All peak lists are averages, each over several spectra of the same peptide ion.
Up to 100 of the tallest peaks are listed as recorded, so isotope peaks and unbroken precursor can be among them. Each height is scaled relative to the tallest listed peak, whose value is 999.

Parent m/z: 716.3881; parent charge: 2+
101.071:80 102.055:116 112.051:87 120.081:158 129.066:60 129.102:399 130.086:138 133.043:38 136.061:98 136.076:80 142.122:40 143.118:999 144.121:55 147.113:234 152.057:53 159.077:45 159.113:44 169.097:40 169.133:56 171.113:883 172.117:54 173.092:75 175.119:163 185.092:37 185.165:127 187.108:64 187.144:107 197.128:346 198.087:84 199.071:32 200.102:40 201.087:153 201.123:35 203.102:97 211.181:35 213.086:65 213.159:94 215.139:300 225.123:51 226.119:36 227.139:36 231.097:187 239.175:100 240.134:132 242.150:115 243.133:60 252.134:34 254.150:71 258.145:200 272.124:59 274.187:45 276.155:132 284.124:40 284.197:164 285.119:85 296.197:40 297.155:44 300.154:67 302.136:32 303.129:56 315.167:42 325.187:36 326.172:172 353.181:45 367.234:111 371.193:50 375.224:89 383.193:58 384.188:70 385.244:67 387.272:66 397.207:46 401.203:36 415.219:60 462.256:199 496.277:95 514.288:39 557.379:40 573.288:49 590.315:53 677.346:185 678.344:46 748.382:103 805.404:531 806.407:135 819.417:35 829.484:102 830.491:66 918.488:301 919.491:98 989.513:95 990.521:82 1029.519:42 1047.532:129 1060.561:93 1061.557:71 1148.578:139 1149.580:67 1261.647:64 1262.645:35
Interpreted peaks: 147.113 = y1 +K | 276.155 = y2 +E | 375.224 = y3 +V | 462.256 = y4 +S | 590.315 = y5 +Q | 677.346 = y6 +S | 748.382 = y7 +A | 805.404 = y8 +G | 918.488 = y9 +L | 1047.532 = y10 +E | 1148.578 = y11 +T | 171.113 = b2 +AV | 284.197 = b3 +L | 385.244 = b4 +T | 514.288 = b5 +E | 129.102 = y1-18 | 130.086 = y1-17 | 258.145 = y2-18 | 573.288 = y5-17 | 1029.519 = y10-18 | 367.234 = b4-18 | 496.277 = b5-18 | 143.118 = a2 | 129.066 = int GA | 159.077 = int AS | 159.113 = int SV-28 | 169.097 = int SV-18 | 185.165 = int VL-28 | 187.108 = int SV | 187.144 = int LT-28 | 197.128 = int LT-18 | 203.102 = int TE-28 | 213.086 = int TE-18 | 213.159 = int VL | 215.139 = int LT | 225.123 = int EL-18 | 231.097 = int TE | 242.150 = int LGA | 243.133 = int EL | 285.119 = int SQS-18 | 297.155 = int QSV-18 | 300.154 = int ELG | 303.129 = int SQS | 315.167 = int QSV | 371.193 = int ELGA | 401.203 = int TELG | 101.071 = Imm-Q | 102.055 = Imm-E | 144.121 = a2 isotope | 172.117 = b2 isotope | 678.344 = y6 isotope | 806.407 = y8 isotope | 919.491 = y9 isotope | 1149.580 = y11 isotope
ID: AVLTELGASQSVEK, firm, 99%
Molecular formula: C61H106N16O23
Calculated mass: 1430.7617 Da
Residues whose order the peaks leave open: A1-V2

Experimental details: Material from Escherichia coli was analysed. These are HCD spectra.